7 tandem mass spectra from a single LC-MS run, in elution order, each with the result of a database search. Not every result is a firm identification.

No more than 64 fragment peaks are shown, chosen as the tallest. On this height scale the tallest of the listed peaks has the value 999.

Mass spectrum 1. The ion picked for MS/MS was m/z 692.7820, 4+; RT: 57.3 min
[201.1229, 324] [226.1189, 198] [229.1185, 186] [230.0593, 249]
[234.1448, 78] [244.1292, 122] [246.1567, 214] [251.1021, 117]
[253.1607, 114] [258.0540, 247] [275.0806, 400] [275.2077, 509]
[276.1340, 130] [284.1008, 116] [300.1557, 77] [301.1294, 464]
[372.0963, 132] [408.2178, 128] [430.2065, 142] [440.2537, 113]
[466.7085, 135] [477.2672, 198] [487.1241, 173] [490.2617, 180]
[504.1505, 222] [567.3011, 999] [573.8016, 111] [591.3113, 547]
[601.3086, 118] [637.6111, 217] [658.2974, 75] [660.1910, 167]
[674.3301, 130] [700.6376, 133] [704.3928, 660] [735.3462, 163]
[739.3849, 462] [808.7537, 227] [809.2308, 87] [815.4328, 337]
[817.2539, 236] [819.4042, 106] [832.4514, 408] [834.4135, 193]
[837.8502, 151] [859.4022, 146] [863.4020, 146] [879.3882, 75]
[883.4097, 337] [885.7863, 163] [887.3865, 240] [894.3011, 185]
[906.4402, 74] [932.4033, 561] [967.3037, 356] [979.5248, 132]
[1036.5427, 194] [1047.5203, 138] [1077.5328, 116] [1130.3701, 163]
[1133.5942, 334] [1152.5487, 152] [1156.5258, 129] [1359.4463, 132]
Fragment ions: 275.2077 = y2 +KK | 477.2672 = y4 +SD | 591.3113 = y5 +N | 704.3928 = y6 +L | 832.4514 = y7 +Q | 979.5248 = y8 +F | 490.2617 = y8++ | 1036.5427 = y9 +G | 1133.5942 = y10 +P | 567.3011 = y10++ | 700.6376 = y18+++ | 275.0806 = b2 +C[Carbamidomethyl]N | 504.1505 = b4 +ND | 817.2539 = b13++ | 894.3011 = b15++ +PG | 815.4328 = y7-NH3 | 408.2178 = y7-NH3++ | 258.0540 = b2-NH3 | 372.0963 = b3-NH3 | 487.1241 = b4-NH3 | 885.7863 = b15-NH3++ | 244.1292 = int(DK) | 251.1021 = int(SY) | 276.1340 = int(FQ) | 301.1294 = int(YH) | 430.2065 = int(PGFQ)
Peptide: C[Carbamidomethyl]NNDYGSYHC[Carbamidomethyl]SC[Carbamidomethyl]DPGFQLNSDKK as its M+2 isotope
Assignment confidence: 99%
Chemical formula: C113H164N34O42S3; Theoretical neutral mass: 2765.0904 Da; Explained intensity: 53%; Species: Nematostella vectensis

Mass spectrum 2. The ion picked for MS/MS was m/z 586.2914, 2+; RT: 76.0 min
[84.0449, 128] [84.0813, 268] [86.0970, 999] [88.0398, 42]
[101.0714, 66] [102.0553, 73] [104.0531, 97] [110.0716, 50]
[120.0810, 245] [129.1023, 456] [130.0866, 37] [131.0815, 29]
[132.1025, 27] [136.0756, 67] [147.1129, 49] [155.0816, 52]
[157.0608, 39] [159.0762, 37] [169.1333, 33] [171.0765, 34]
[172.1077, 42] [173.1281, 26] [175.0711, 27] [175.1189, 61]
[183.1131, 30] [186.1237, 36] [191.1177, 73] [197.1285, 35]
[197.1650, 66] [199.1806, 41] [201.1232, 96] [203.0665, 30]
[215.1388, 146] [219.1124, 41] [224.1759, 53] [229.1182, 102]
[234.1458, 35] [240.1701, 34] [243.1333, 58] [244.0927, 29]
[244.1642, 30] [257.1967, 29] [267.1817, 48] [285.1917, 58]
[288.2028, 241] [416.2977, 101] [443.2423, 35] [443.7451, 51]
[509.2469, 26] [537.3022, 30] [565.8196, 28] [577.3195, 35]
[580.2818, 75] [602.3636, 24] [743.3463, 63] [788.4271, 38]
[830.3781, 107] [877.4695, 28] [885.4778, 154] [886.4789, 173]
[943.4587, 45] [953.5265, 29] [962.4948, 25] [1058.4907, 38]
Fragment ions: 175.1189 = y1 +R | 509.2469 = y4 +NYG | 580.2818 = y5 +A | 743.3463 = y6 +Y | 830.3781 = y7 +S | 943.4587 = y8 +L | 1058.4907 = y9 +D | 229.1182 = b2 +ID | 201.1232 = a2 | 86.0970 = immonium L/I | 88.0398 = immonium D | 136.0756 = immonium Y
Peptide: IDLSYANYGR
Assignment confidence: 50%
Alternatives: IDISYANYGR (45%)
These differ only by I and L, which have the same mass.

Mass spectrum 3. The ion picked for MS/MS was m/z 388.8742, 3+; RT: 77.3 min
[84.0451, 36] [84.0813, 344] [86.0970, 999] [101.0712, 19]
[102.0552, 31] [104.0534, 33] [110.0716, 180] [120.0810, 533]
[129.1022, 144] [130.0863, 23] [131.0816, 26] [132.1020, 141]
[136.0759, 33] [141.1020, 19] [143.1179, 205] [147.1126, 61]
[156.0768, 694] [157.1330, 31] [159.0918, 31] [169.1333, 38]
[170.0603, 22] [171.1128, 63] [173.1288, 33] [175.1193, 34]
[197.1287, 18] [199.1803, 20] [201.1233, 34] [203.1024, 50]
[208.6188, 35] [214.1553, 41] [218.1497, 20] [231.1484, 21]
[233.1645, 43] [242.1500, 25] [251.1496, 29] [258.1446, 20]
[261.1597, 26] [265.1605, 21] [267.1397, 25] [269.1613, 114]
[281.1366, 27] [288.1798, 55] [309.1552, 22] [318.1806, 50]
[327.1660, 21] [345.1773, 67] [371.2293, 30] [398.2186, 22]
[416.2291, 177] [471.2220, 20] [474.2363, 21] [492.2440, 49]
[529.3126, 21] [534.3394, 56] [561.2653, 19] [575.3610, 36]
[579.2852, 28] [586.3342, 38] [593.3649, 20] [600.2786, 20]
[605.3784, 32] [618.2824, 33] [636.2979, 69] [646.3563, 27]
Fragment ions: 156.0768 = y1 +H | 269.1613 = y2 +L | 416.2291 = y3 +F | 208.6188 = y3++ | 529.3126 = y4 +I | 265.1605 = y4++ | 586.3342 = y5 +G | 345.1773 = b3 +KSE | 492.2440 = b4 +F | 636.2979 = b6 +SG | 251.1496 = y2-H2O | 398.2186 = y3-H2O | 327.1660 = b3-H2O | 474.2363 = b4-H2O | 561.2653 = b5-H2O | 281.1366 = b5-H2O++ | 618.2824 = b6-H2O | 143.1179 = int(GI-CO) | 171.1128 = int(GI) | 233.1645 = int(IF-CO) | 258.1446 = int(SGI) | 261.1597 = int(IF) | 318.1806 = int(GIF) | 84.0451 = immonium E-H2O | 84.0813 = immonium K-NH3 | 86.0970 = immonium L/I | 102.0552 = immonium E | 110.0716 = immonium H | 120.0810 = immonium F
Peptide: KSEFSGIFLH
Assignment confidence: 99%
Chemical formula: C55H81N13O15; Theoretical neutral mass: 1163.5975 Da; Explained intensity: 76%; Species: Nematostella vectensis

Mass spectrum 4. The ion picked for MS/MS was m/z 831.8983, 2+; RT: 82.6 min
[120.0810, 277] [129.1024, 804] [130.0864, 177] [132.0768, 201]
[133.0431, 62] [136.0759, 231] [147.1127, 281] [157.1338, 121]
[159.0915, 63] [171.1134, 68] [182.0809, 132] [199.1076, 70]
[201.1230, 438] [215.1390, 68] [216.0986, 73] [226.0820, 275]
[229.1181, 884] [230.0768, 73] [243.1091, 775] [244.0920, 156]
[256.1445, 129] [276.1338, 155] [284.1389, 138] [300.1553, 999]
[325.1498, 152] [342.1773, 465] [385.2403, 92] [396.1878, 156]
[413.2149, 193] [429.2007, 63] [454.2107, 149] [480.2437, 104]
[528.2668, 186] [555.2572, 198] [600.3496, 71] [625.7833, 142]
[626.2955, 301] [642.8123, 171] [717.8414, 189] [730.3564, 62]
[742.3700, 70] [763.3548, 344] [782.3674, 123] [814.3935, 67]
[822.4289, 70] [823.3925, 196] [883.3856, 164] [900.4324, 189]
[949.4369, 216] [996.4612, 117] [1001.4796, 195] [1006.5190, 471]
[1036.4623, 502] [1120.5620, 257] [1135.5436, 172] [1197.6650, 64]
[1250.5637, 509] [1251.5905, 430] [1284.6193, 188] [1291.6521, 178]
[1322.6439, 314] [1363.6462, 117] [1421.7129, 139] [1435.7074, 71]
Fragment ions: 147.1127 = y1 +K | 454.2107 = y3 +C[Carbamidomethyl]F | 555.2572 = y4 +T | 626.2955 = y5 +A | 763.3548 = y6 +H | 949.4369 = y7 +W | 1036.4623 = y8 +S | 1135.5436 = y9 +V | 1250.5637 = y10 +D | 625.7833 = y10++ | 1363.6462 = y11 +I | 717.8414 = y12++ +A | 782.3674 = y13++ +E | 229.1181 = b2 +VE | 300.1553 = b3 +A | 528.2668 = b5 +ID | 129.1024 = y1-H2O | 130.0864 = y1-NH3 | 201.1230 = a2 | 823.3925 = precursor-NH3++ | 429.2007 = int(EAID) | 120.0810 = immonium F | 133.0431 = immonium C(cam) | 159.0915 = immonium W
Peptide: VEAIDVSWHATC[Carbamidomethyl]FK
Assignment confidence: 99%
Chemical formula: C75H111N19O22S; Theoretical neutral mass: 1661.7872 Da; Explained intensity: 51%

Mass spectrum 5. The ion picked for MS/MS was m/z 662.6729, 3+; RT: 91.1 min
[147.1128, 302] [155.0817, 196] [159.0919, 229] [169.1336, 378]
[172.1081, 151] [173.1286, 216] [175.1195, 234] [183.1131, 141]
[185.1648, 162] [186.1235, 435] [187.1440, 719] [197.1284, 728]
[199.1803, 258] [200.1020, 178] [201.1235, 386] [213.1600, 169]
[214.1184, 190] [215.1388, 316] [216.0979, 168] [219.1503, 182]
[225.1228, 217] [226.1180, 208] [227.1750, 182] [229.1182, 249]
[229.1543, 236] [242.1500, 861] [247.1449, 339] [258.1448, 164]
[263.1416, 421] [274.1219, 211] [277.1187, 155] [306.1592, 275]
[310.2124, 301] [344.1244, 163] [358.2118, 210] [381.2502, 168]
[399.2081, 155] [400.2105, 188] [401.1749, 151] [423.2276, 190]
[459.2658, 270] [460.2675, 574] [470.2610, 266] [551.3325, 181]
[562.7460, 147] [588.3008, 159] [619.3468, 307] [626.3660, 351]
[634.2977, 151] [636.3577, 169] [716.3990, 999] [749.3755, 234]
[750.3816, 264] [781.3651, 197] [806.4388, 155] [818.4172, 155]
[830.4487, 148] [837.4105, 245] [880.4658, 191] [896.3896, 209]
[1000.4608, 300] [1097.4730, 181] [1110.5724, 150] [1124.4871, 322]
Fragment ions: 147.1128 = y1 +K | 423.2276 = y3 +FE | 619.3468 = y5 +PV | 716.3990 = y6 +P | 830.4487 = y7 +N | 242.1500 = b2 +IQ | 470.2610 = b4 +ID | 258.1448 = y2-H2O | 749.3755 = y13-H2O++ | 225.1228 = b2-NH3
Peptide: IQIDIQDTNNNPPVFEK as its M+1 isotope
Assignment confidence: 90%
Chemical formula: C87H137N23O30; Theoretical neutral mass: 1983.9902 Da; Explained intensity: 22%

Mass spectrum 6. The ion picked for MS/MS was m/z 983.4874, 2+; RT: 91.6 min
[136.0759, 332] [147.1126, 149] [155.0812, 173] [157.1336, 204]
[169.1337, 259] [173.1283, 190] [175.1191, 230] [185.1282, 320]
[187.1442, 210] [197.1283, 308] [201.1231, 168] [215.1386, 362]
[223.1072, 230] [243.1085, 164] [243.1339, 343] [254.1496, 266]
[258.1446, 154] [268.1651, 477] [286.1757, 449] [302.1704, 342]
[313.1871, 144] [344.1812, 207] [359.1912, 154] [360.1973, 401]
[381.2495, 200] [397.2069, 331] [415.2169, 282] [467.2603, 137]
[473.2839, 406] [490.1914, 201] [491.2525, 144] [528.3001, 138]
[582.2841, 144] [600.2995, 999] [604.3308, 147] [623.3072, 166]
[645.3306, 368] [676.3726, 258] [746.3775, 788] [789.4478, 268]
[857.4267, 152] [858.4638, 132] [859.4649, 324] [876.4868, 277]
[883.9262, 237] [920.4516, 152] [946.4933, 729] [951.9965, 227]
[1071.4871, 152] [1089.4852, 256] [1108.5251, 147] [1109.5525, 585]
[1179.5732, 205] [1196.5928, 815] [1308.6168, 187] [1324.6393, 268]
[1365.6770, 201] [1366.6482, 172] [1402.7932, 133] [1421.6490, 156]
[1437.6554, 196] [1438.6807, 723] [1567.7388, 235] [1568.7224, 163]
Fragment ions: 175.1191 = y1 +R | 360.1973 = y3 +AN | 473.2839 = y4 +I | 645.3306 = y6 +GD | 746.3775 = y7 +T | 859.4649 = y8 +I | 946.4933 = y9 +S | 1109.5525 = y10 +Y | 1196.5928 = y11 +S | 1324.6393 = y12 +Q | 1438.6807 = y13 +N | 1567.7388 = y14 +E | 185.1282 = b2 +AI | 286.1757 = b3 +T | 528.3001 = b5 +LE | 857.4267 = b8 +NQS | 1179.5732 = y11-NH3 | 1421.6490 = y13-NH3 | 268.1651 = b3-H2O | 381.2495 = b4-H2O | 157.1336 = a2 | 173.1283 = int(SI-CO) | 187.1442 = int(IT-CO) | 197.1283 = int(IT-H2O) | 201.1231 = int(SI) | 215.1386 = int(IT) | 243.1085 = int(NQ) | 243.1339 = int(LE) | 302.1704 = int(SIT) | 344.1812 = int(TLE) | 359.1912 = int(SITG) | 136.0759 = immonium Y
Peptide: AITLENQSYSITGDIANR
Assignment confidence: 90%
Chemical formula: C83H136N24O31; Theoretical neutral mass: 1964.9803 Da; Explained intensity: 61%; Species: Nematostella vectensis

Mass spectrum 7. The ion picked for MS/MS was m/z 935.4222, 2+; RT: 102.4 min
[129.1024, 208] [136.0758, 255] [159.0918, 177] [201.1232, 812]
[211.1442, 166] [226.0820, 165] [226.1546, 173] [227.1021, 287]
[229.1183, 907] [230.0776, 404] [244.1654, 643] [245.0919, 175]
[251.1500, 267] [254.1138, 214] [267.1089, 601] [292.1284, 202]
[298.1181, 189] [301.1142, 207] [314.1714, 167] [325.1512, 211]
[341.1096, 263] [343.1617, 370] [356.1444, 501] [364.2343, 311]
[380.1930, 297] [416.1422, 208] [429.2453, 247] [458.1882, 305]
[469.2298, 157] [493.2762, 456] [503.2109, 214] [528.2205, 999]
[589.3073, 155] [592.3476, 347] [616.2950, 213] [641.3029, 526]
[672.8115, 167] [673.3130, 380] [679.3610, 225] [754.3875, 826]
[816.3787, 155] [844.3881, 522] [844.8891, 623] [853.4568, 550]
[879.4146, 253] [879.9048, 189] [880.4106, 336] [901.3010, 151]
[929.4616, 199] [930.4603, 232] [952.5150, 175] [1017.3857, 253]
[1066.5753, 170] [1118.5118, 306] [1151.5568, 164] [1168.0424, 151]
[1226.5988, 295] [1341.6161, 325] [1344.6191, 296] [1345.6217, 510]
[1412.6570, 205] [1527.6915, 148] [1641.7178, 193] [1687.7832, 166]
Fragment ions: 528.2205 = y4 | 641.3029 = y5 +L | 754.3875 = y6 +L | 853.4568 = y7 +V | 1066.5753 = y9 +NV | 1226.5988 = y10 +C[Carbamidomethyl] | 1341.6161 = y11 +D | 1412.6570 = y12 +A | 1527.6915 = y13 +D | 229.1183 = b2 +VE | 343.1617 = b3 +N | 458.1882 = b4 +D | 1017.3857 = b9 | 325.1512 = b3-H2O | 901.3010 = b8-NH3 | 201.1232 = a2 | 301.1142 = int(NDA) | 364.2343 = int(LLH) | 380.1930 = int(LHE) | 416.1422 = int(NDAD) | 493.2762 = int(LLHE) | 159.0918 = immonium W
Peptide: VENDADC[Carbamidomethyl]NVVLLHEWG
Assignment confidence: 99%
Chemical formula: C80H120N22O28S; Theoretical neutral mass: 1868.8363 Da; Explained intensity: 43%; Species: Nematostella vectensis

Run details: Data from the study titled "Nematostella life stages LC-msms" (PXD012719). The specimen is from Nematostella vectensis. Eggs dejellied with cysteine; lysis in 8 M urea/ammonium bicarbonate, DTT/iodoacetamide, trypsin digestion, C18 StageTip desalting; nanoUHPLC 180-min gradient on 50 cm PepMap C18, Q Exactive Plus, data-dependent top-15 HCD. The peptides result from digestion with trypsin. Fragment ions were generated by HCD.